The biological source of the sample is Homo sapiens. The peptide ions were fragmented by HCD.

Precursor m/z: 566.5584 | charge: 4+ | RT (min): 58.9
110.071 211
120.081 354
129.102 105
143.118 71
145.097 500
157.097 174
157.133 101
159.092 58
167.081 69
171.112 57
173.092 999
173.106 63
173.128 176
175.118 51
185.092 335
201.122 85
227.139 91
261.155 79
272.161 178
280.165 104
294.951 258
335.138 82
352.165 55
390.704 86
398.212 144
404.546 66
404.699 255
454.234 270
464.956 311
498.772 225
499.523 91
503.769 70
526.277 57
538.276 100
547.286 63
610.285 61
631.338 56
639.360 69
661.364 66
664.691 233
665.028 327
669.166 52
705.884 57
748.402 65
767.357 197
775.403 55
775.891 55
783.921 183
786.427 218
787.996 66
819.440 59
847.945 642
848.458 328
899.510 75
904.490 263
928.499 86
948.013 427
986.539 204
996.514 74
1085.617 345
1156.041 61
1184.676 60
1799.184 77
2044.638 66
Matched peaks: y2 261.16; y3 398.21; y4 526.28; y5 639.36; y6 786.43; y7 899.51; y8 986.54; y9 1085.62; y10 1184.68; y11^2+ 661.36; y13^2+ 748.40; y14^2+ 783.92; y15^2+ 819.44; y16^2+ 847.95; y17^2+ 904.49; y18^2+ 948.01; y19^3+ 664.69; y19^4+ 498.77; b2 173.09; b3 272.16; y1-H2O 129.10; y14-NH3^2+ 775.40; a2 145.10; int AV-CO 143.12; int PS-CO 157.10; int PS-H2O 167.08; int AV 171.11; int SL-CO 173.13; int PS 185.09; int SL 201.12; imm(H) 110.07; imm(F) 120.08; y19^3+ iso1 665.03
Peptide candidates:
1. TAVPSLGAASSHVVSLFLQHNK	confident
Modifications: none
Molecular formula: C101H163N29O30
Calculated monoisotopic mass: 2262.2121 Da
Mass error: -3.3 ppm
Intensity explained: 68%
Bond coverage: 18 of 21
Protein: Leucine-rich repeats and immunoglobulin-like domains protein 1 (LRIG1, Q96JA1)
Location: 105-126
Organism: Homo sapiens
Measured neutral mass: 2262.204 Da
Stretches of unproven order: T1-A2, N21-K22